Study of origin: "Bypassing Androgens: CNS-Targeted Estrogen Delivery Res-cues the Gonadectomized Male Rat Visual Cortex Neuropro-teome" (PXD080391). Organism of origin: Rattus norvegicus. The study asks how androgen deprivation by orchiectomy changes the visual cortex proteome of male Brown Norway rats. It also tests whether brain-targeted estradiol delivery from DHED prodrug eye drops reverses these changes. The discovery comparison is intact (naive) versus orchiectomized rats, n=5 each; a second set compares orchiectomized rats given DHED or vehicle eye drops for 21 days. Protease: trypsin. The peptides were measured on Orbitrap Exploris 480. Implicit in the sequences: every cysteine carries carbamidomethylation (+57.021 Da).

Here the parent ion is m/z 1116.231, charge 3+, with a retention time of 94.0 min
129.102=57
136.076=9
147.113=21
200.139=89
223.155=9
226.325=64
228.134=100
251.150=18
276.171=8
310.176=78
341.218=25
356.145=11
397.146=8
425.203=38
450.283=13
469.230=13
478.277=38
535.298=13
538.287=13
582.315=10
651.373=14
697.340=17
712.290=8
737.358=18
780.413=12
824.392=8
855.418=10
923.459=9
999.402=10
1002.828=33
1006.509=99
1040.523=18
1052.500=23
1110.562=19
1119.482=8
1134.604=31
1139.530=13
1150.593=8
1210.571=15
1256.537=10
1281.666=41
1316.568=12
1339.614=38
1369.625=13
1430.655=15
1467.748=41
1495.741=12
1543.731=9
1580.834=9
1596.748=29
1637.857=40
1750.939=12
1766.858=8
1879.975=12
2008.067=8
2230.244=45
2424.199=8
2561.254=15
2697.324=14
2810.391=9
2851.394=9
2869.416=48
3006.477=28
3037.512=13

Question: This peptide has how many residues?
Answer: The peptide is 29 residues long.

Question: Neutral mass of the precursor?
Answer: Evaluating 3 × (m/z − 1.00728) gives 3345.671 Da.

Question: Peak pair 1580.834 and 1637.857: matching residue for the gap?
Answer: The spacing comes out at 57.023. That corresponds to glycine (G), residue mass 57.021.

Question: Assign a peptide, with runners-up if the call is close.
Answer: NIIHGSDSVESAEKEIGLWFKPEELIDYK
Confidence: confident, 99%

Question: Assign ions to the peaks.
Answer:
129.10	y1-H2O
136.08	immonium Y
147.11	y1
200.14	a2
223.16	int. IH-CO
228.13	b2
251.15	int. IH
276.17	int. FK
310.18	y2
341.22	b3
356.15	int. PEE
397.15	int. HGSD
425.20	y3
450.28	a4
469.23	int. PEEL
478.28	b4
535.30	b5
538.29	y4
582.32	int. PEELI
651.37	y5
697.34	int. PEELID
737.36	b7
780.41	y6
824.39	b8
855.42	b16^2
923.46	b9
1002.83	y26^3
1006.51	y8
1040.52	y27^3
1052.50	b10
1110.56	precursor-NH3^3
1134.60	y9
1139.53	b11
1210.57	b12
1281.67	y10
1339.61	b13
1467.75	y11
1580.83	y12
1596.75	b15
1637.86	y13
1750.94	y14
1766.86	b17
2008.07	y16
2851.39	y25-H2O
2869.42	y25
3006.48	y26
3037.51	b27